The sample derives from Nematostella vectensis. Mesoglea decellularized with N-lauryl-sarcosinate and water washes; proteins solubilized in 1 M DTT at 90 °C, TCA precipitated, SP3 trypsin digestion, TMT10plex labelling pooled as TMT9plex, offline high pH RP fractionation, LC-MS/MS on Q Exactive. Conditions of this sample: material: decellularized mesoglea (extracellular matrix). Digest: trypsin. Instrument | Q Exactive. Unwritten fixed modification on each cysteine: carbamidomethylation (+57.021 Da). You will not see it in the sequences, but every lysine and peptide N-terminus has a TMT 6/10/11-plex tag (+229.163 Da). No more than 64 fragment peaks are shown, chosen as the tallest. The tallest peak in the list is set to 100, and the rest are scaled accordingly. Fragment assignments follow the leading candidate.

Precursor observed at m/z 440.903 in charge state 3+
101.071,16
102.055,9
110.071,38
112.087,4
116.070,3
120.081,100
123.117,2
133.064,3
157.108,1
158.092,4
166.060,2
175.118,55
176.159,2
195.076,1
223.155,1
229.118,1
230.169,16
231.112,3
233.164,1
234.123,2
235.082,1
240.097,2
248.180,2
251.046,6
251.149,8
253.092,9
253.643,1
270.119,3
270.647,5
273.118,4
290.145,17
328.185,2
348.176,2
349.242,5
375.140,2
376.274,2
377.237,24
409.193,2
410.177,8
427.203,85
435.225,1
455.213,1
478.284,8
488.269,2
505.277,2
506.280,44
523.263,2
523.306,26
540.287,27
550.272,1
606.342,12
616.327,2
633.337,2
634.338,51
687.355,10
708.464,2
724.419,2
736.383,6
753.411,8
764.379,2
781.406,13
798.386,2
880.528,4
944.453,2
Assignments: [(175.118, "y1"), (290.145, "y2"), (427.203, "y3"), (540.287, "y4"), (270.647, "y4++"), (687.355, "y5"), (944.453, "y7"), (377.237, "b1"), (506.280, "b2"), (634.338, "b3"), (781.406, "b4"), (157.108, "y1-H2O"), (158.092, "y1-NH3"), (273.118, "y2-NH3"), (409.193, "y3-H2O"), (410.177, "y3-NH3"), (523.263, "y4-NH3"), (798.386, "y6-NH3"), (488.269, "b2-H2O"), (616.327, "b3-H2O"), (764.379, "b4-NH3"), (349.242, "a1"), (478.284, "a2"), (606.342, "a3"), (753.411, "a4"), (435.225, "precursor-NH3+++"), (223.155, "int LH-CO"), (251.149, "int LH"), (253.092, "int HD"), (101.071, "immonium Q"), (102.055, "immonium E"), (110.071, "immonium H"), (112.087, "immonium R-NH3"), (120.081, "immonium F"), (230.169, "tag ion")]
Proposed peptide: FEQFLHDR
Estimated probability: 99%
Not ruled out: none
Mods: only the fixed ones | Formula: C58[13C]4H90N15[15N]O16 | Calculated mass: 1319.6825 Da | Bonds covered: 7 of 7 | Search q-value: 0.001 | From protein: Large ribosomal subunit protein eL22 (NEMVEDRAFT_v1g124889, A7SNH4) | Protein positions: 27-34 | Taxon: Nematostella vectensis | Residues the ladder does not order: none